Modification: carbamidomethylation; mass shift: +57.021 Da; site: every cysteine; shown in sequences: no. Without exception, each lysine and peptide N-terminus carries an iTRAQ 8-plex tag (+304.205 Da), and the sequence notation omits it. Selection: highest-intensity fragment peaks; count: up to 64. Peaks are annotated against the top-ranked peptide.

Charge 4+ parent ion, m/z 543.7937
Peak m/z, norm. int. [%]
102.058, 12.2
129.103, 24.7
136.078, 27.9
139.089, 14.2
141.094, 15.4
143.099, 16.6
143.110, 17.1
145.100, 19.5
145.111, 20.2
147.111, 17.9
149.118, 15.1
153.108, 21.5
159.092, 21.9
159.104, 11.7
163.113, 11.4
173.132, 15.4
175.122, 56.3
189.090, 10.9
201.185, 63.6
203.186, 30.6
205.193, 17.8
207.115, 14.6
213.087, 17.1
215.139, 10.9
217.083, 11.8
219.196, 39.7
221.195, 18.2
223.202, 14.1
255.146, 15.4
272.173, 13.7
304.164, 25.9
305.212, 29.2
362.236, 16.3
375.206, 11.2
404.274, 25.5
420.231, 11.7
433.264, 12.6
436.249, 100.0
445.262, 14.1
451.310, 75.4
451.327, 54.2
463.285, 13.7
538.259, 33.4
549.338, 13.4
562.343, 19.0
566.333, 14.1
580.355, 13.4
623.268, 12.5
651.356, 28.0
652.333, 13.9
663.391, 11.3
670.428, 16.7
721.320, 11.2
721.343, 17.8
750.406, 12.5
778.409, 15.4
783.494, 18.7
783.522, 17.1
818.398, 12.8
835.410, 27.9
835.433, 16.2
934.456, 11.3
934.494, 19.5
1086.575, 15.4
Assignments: {"436.249": "b_1", "451.310": "y_1", "305.212": "cleaved tag", "934.494": "b_6", "562.343": "y_2-H2O", "835.433": "b_5", "778.409": "b_4", "549.338": "b_2", "580.355": "y_2", "818.398": "b_5-NH3", "750.406": "a_4", "663.391": "b_3"}
Candidates:
- MINDGVLTVSEEEK (prob. 0.99)
Formula: C79[13C]14H158N22[15N]2O32S; Calculated monoisotopic mass: 2171.1605 Da; Mass error: -6.8 ppm; Cleavages seen: 8 of 13; Taxon: Felis catus; Residues the ladder does not order: L7-E12

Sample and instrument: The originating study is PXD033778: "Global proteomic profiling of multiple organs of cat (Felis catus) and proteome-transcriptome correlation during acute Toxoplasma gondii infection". The analysed material came from Felis catus. The sample: time: 7 days post-infection. enzyme=trypsin. MS instrument: TripleTOF 5600.